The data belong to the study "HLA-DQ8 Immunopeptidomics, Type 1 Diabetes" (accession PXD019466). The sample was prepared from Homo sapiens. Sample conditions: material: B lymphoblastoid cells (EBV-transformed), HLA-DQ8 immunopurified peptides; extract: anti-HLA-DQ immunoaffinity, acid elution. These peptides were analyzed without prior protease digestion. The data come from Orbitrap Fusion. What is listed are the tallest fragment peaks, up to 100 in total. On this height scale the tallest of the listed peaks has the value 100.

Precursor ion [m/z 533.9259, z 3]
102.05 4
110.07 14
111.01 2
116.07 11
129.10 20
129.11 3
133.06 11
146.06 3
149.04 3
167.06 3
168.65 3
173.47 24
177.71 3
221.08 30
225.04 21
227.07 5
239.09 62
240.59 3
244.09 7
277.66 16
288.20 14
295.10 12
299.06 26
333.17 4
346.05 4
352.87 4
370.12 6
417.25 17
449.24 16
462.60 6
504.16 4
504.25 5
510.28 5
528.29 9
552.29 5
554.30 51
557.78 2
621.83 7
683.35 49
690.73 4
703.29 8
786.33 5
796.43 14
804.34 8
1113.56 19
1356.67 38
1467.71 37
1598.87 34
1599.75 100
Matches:
  DQDKTDTLEHELR (near certain, 99%)
Error: +1.4 ppm
Matched intensity: 56%
From protein: Tax1-binding protein 1 (TAX1BP1, Q86VP1)
Protein's organism: Homo sapiens
Labelled peaks:
* 288.20 = y2+
* 417.25 = y3+
* 554.30 = y4+
* 277.66 = y4++
* 683.35 = y5+
* 796.43 = y6+
* 449.24 = y7++
* 1113.56 = y9+
* 1356.67 = y11+
* 244.09 = b2+
* 703.29 = b6+
* 804.34 = b7+
* 333.17 = y5-H2O++
* 1467.71 = y12-NH3+
* 227.07 = b2-NH3+
* 786.33 = b7-H2O+
* 1599.75 = precursor+
* 102.05 = immonium E
* 110.07 = immonium H